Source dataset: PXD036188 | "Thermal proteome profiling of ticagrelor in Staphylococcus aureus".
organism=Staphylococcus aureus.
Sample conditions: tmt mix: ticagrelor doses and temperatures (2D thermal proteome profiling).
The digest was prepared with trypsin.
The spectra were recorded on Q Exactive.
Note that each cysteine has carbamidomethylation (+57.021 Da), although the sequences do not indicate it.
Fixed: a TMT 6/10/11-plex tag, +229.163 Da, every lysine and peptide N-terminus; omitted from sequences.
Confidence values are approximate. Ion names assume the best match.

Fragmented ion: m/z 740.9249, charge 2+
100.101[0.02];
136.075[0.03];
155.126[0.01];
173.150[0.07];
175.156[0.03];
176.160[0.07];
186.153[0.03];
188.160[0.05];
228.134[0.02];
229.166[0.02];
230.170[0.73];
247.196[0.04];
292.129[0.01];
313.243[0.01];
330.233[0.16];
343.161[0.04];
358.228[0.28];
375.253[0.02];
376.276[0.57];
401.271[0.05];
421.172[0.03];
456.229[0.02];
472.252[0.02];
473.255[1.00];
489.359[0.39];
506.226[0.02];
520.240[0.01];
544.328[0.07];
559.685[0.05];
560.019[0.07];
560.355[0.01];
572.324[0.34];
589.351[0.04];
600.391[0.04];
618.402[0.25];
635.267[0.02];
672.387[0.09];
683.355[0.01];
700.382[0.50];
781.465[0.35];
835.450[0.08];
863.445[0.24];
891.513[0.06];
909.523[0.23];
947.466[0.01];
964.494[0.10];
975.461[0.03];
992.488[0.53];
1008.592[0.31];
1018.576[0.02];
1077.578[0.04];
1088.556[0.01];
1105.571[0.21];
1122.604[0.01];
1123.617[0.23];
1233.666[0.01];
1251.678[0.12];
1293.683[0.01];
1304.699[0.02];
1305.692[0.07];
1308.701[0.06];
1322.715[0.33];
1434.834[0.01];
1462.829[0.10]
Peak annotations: 136.075: Y immonium, 228.134: internal VQ, 230.170: tag ion, 292.129: internal QY, 330.233: a1, 343.161: internal DVQ, 358.228: b1, 376.276: y1, 421.172: internal QYE, 456.229: b2-NH3, 473.255: b2, 489.359: y2, 506.226: internal DVQY, 520.240: internal VQYE, 544.328: a3, 572.324: b3, 600.391: y3-H2O, 618.402: y3, 672.387: a4, 683.355: b4-NH3, 700.382: b4, 781.465: y4, 835.450: a5, 863.445: b5, 891.513: y5-H2O, 909.523: y5, 964.494: a6, 975.461: b6-NH3, 992.488: b6, 1008.592: y6, 1077.578: a7, 1105.571: b7, 1123.617: y7
Shortlist:
- QDVQYEIK, very strong, 99%
Modified residues: only the fixed ones; Calculated mass: 1479.8339 Da; Precursor mass error: +0.9 ppm; Bonds covered: 7 of 7